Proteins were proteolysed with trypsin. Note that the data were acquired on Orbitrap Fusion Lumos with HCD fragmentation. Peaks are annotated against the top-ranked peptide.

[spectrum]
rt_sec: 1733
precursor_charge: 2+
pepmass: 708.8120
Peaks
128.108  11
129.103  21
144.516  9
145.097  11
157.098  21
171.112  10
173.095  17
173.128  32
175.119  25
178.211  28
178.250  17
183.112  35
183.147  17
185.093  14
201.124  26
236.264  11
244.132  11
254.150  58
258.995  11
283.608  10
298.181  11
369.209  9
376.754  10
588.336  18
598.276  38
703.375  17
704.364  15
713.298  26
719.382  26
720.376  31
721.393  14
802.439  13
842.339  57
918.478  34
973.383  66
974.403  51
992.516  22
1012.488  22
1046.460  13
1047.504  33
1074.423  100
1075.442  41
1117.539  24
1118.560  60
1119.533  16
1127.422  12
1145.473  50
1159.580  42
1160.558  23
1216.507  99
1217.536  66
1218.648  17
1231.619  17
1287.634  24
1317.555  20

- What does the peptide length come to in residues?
  12 amino acid residues.

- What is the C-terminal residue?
  Arginine (R).

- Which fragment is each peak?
  y1: 175.119
y4: 598.276
y5: 713.298
y6: 842.339
y7: 973.383
y8: 1074.423
y9: 1145.473
y10: 1216.507
y11: 1317.555
b2: 201.124
b2-H2O: 183.112
b3-H2O: 254.150
a2: 173.128
int TA-CO: 145.097
int TA: 173.095
int TAA: 244.132

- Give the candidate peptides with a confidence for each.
  VTAATMEDMYER [very strong]

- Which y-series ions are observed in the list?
  y1, y4, y5, y6, y7, y8, y9, y10 and y11.

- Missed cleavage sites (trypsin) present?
  Count: 0.

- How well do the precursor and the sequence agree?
  We calculate m/z 708.8103, so the error is +2.4 ppm.